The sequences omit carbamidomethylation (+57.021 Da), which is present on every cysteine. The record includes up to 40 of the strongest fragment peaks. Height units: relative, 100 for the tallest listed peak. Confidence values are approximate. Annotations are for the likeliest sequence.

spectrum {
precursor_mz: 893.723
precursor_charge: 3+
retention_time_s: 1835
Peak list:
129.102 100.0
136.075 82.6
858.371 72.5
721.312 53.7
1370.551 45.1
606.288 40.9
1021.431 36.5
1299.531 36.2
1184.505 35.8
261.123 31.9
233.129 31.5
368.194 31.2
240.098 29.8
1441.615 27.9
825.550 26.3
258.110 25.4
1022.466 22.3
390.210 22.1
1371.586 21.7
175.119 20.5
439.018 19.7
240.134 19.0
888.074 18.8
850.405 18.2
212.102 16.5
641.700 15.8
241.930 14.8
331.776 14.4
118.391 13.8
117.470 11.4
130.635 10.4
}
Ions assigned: 136.075 = imm. Y; 175.119 = y1; 233.129 = b4-H2O++; 240.098 = b2-H2O; 258.110 = b2; 261.123 = int PY; 368.194 = b3-H2O; 390.210 = y4; 606.288 = y6; 721.312 = y7; 858.371 = y8; 1021.431 = y9; 1184.505 = y10; 1299.531 = y11; 1370.551 = y12; 1441.615 = y13
Possible sequences:
- QEKPYIDSNYAADYYHDSEAGSR - 99%
PTMs: none | Molecular formula: C116H163N31O43 | Backbone bonds with an ion: 11 of 22 | Measured neutral mass: 2678.147 Da | Order not shown by the fragments: Q1-E2, K3-Y10, S18-E19, A20-S22

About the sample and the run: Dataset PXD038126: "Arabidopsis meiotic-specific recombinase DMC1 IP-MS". The sample derives from Arabidopsis thaliana. The study searched for regulators of the meiotic recombinase DMC1 stability in Arabidopsis by anti-FLAG immunoprecipitation-mass spectrometry of DMC1-FLAG transgenic plants, with empty-vector (FLAG) plants used to remove background interactors. Candidate interactors were analysed for GO enrichment and DMC1 ubiquitination sites were mapped. Anti-FLAG immunoprecipitation; reduction with DTT, acrylamide alkylation, FASP trypsin digestion; nanoLC (EASY-nLC 1200, C18) coupled to Orbitrap Fusion Lumos, HCD data-dependent MS/MS; Proteome Discoverer/Mascot search with lysine ubiquitination. The sample: treatment: anti-FLAG immunoprecipitation. Protease: trypsin. Spectra were recorded on Orbitrap Fusion Lumos using HCD fragmentation.